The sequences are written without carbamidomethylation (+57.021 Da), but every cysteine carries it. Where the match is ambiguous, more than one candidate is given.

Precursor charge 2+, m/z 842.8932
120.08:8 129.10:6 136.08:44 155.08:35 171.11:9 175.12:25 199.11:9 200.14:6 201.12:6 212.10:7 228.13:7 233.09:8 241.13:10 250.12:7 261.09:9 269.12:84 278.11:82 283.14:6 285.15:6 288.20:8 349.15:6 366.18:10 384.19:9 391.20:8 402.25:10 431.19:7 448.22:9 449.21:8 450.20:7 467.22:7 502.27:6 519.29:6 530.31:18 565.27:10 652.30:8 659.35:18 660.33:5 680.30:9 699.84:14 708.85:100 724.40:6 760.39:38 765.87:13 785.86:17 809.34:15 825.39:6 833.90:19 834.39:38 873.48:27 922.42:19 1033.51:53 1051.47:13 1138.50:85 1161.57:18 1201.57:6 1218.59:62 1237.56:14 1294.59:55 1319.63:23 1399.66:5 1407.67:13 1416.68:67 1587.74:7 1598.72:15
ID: YNIGVSELEDW[+31.9898]TAR (good)
Elemental formula: C73H109N19O27 | Error: -1.3 ppm | From protein: 40S ribosomal protein S15a (AXG93_209s1160, A0A176W5G8) | Residues: 79-92 | Observed mass: 1683.772 Da | Order not fixed by the main ion series: Y1-N2, W11-A13
Fragment ions:
136.08 → imm. Y
175.12 → y1
250.12 → a2
261.09 → b2-17
278.11 → b2
285.15 → internal NIG
391.20 → b3
431.19 → b4-17
448.22 → b4
565.27 → y4
680.30 → y5
809.34 → y6
922.42 → y7
1051.47 → y8
1138.50 → y9
1237.56 → y10
1294.59 → y11
1407.67 → y12

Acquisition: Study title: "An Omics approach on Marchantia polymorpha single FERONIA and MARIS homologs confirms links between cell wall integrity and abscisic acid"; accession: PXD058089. The sample material stems from Marchantia polymorpha. The sample: run type: fraction series; material: thallus with rhizoids; pooled conditions: Tak-1, Tak-2, Mpfer-1, Mpmri-1; extract: strong cation exchange fractionation; fraction: SCX fraction 8. Digest: trypsin. Instrument: Q Exactive Plus, HCD.